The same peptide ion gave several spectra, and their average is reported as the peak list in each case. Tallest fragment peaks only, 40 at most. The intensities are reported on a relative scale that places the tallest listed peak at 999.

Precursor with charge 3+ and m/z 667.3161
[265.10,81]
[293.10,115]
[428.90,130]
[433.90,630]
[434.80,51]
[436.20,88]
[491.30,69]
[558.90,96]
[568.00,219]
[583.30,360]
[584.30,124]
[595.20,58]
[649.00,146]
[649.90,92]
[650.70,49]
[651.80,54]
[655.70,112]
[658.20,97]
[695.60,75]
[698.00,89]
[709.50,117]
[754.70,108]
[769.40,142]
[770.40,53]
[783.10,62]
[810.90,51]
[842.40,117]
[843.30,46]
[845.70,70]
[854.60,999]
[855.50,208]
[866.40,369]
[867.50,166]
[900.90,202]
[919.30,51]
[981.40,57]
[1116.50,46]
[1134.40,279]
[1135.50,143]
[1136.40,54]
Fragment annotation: y3 +NFR = 436.20 | y4 +F = 583.30 | y5 +W = 769.40 | y6 +P = 866.40 | y6^2 = 433.90 | y7 +D = 981.40 | y7^2 = 491.30 | y10^2 +HEF = 698.00 | y11^2 +I = 754.70 | y12^2 +I = 810.90 | y13^2 +S = 854.60 | b2 +YE = 293.10 | b9 = 1134.40 | b9^2 = 568.00 | b11^2 +PW = 709.50 | b12^2 +F = 783.10 | b9-18 = 1116.50 | b9-18^2 = 558.90 | a2 = 265.10 | y4+i = 584.30 | y5+i = 770.40 | y6+i = 867.50 | b9+i = 1135.50
Ranking:
1. YESIIHEFDPWFNFR - confident, 99%
Molecular formula: C97H126N22O25; Calculated monoisotopic mass: 1998.9264 Da; Matched intensity: 73%; Organism: Schizosaccharomyces pombe; Residues the ladder does not order: Y1-E2, H6-F8, N13-R15

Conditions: Derived from Schizosaccharomyces pombe. The data were collected using CID fragmentation. Expect fragment mass errors of up to 0.5 m/z.